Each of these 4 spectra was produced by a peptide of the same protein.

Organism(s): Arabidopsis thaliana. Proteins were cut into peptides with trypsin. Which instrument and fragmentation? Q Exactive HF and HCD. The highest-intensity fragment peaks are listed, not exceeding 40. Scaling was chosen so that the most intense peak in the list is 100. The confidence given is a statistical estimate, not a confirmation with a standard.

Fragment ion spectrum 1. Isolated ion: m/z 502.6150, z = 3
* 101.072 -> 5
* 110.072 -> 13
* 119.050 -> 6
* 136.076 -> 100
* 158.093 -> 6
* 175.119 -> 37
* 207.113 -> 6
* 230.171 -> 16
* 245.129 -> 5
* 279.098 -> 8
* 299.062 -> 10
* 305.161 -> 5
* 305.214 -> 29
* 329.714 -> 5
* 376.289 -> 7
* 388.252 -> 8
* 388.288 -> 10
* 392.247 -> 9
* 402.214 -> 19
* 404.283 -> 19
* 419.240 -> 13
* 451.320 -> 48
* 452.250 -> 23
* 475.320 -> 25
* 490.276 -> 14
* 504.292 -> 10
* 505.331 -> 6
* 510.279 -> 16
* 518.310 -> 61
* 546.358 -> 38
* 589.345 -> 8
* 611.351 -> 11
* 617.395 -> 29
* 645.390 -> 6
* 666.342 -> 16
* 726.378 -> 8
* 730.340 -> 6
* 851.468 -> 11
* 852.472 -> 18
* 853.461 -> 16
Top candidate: [TMTpro]-VAAAYDC[Carbamidomethyl]K[TMTpro], probability 0.99
Peak annotations:
136.076 → imm. Y
451.320 → y1
546.358 → b3
305.214 → whole tag
617.395 → b4
475.320 → b2
404.283 → b1
611.351 → y2
279.098 → int YD
726.378 → y3
376.289 → a1

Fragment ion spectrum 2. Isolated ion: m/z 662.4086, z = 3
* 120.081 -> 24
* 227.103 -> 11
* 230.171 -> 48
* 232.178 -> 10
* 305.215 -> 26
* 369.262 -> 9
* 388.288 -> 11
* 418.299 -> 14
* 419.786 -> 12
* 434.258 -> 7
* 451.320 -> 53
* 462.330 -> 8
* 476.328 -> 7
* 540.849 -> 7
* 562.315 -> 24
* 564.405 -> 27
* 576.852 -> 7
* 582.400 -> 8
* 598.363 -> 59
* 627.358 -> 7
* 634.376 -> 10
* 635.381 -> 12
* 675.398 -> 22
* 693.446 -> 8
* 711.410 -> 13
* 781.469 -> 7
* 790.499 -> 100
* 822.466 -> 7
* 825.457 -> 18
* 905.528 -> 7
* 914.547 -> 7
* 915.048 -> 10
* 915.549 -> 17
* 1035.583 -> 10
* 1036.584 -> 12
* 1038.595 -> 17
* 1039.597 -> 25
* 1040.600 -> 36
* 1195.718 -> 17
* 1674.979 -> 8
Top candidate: [TMTpro]-K[TMTpro]TIEDPEIK[TMTpro], probability 0.99
Peak annotations:
790.499 → y4
598.363 → b5(2+)
451.320 → y1
564.405 → y2
305.215 → whole tag
1195.718 → b5
711.410 → b7(2+)
419.786 → b2(2+)
227.103 → int PE
369.262 → b1(2+)
693.446 → y3
540.849 → b4(2+)
905.528 → y5
476.328 → b3(2+)

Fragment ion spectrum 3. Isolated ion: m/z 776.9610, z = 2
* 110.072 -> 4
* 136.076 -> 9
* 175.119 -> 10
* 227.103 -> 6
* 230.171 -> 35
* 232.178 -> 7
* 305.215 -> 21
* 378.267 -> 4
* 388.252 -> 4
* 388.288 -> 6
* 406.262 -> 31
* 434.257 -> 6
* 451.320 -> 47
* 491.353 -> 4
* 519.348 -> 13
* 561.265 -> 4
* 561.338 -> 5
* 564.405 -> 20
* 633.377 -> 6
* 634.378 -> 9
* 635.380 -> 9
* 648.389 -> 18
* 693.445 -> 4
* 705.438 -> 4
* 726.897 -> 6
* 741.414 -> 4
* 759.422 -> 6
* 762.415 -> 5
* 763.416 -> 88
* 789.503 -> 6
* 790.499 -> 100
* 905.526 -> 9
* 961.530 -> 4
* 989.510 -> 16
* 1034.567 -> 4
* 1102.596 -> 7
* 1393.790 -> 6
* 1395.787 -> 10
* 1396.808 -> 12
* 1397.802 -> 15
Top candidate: [TMTpro]-TIEDPEIK[TMTpro], probability 0.99
Peak annotations:
790.499 → y4
763.416 → b4
451.320 → y1
406.262 → b1
305.215 → whole tag
564.405 → y2
648.389 → b3
989.510 → b6
519.348 → b2
905.526 → y5
1102.596 → b7
227.103 → int PE
491.353 → a2
378.267 → a1
693.445 → y3
1034.567 → y6

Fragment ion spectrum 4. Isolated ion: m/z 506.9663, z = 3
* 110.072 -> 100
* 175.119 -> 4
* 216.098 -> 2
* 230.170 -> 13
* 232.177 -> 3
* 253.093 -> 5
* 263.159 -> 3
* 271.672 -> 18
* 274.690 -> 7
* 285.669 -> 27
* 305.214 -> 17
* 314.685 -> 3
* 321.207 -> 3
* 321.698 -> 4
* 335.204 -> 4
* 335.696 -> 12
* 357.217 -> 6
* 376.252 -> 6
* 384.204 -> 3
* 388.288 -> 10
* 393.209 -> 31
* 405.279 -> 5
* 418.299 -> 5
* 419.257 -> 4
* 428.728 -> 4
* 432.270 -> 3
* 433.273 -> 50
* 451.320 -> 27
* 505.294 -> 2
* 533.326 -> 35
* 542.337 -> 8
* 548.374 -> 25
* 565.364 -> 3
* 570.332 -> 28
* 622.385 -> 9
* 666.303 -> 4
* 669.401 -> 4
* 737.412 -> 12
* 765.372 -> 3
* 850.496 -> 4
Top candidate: [TMTpro]-QHVIDGNK[TMTpro], probability 0.99
Peak annotations:
110.072 → imm. H
433.273 → b1
570.332 → b2
451.320 → y1
285.669 → b2(2+)
305.214 → whole tag
737.412 → y4
622.385 → y3
542.337 → a2
405.279 → a1
335.204 → b3(2+)
850.496 → y5
669.401 → b3
565.364 → y2

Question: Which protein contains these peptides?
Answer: ERBB-3 BINDING PROTEIN 1 (EBP1, Q96327).

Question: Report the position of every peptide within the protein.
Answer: VAAAYDCK (172-179), QHVIDGNK (191-198), KTIEDPEIK (341-349), TIEDPEIK (342-349).

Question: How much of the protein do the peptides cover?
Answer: covered=25; length=392 residues; coverage=6%